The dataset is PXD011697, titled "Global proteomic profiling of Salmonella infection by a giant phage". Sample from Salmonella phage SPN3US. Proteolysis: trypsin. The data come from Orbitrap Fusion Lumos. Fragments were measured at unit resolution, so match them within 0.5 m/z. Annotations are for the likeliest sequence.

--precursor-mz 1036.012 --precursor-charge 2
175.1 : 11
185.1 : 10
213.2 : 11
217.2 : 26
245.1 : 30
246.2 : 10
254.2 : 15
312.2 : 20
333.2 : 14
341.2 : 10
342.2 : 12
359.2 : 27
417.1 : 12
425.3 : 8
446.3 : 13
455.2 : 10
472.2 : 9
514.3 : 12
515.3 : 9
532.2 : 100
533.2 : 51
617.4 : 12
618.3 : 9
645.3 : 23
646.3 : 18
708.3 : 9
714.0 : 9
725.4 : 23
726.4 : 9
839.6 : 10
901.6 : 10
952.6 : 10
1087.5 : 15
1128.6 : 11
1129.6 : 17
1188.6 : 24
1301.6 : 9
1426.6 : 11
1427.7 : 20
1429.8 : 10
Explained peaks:
mz,ion
333.2,y3
446.3,y4
1128.6,y11
1426.6,y14
714.0,y14^2
245.1,b2
417.1,b4
532.2,b5
645.3,b6
514.3,b5-H2O
217.2,a2
Call: [+26.0157]-FAGDDLPSNPVAC[+57.0215]ALAIADK
Confidence: tentative, 40%
Also possible: something else, tentative, 60%
Neutral mass: 2070.009 Da